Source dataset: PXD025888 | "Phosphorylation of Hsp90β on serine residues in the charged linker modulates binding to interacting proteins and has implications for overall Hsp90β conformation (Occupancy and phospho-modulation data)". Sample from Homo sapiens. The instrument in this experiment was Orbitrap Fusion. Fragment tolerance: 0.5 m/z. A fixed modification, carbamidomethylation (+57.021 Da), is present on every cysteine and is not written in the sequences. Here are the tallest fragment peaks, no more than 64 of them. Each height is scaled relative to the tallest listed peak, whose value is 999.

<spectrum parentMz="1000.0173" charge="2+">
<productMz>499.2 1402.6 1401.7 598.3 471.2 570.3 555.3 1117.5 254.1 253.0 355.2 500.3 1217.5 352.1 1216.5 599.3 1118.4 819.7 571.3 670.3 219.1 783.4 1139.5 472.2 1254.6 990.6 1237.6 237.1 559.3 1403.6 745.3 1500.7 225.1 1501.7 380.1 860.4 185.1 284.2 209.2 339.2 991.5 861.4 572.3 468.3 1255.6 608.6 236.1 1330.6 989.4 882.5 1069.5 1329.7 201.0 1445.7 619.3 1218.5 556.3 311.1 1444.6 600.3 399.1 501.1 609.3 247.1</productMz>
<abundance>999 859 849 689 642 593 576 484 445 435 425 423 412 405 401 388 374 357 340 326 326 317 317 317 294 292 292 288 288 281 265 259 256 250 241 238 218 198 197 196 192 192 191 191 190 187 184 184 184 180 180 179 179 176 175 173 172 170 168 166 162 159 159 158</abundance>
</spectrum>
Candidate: FVDHVFDEQVIDSLTVK[+8.0142]
Reliability: 0.99
Elemental formula: C85[13C]6H139N19[15N]2O29
Monoisotopic mass: 1998.0190 Da
Intensity explained: 64%
Bonds covered: 14 of 16
Fragment matches:
a(2)	219.1
y(2)-H2O	236.1
y(2)-NH3	237.1
b(2)	247.1
y(2)	254.1
y(3)	355.2
y(4)	468.3
b(4)	499.2
b(4)+i	500.3
y(5)	555.3
y(5)+i	556.3
b(9)^2	559.3
y(10)^2 or a(5)	570.3
b(5)	598.3
y(6)	670.3
b(6)	745.3
y(7)	783.4
y(14)^2	819.7
b(7)	860.4
y(8)	882.5
b(8)	989.4
b(9)	1117.5
b(9)+i	1118.4
y(10)	1139.5
b(10)	1216.5
y(11)-NH3	1237.6
y(11)	1254.6
y(11)+i	1255.6
b(11)	1329.7
b(11)+i	1330.6
y(12)	1401.7
y(12)+i	1402.6
b(12)	1444.6
b(12)+i	1445.7
y(13)	1500.7
y(13)+i	1501.7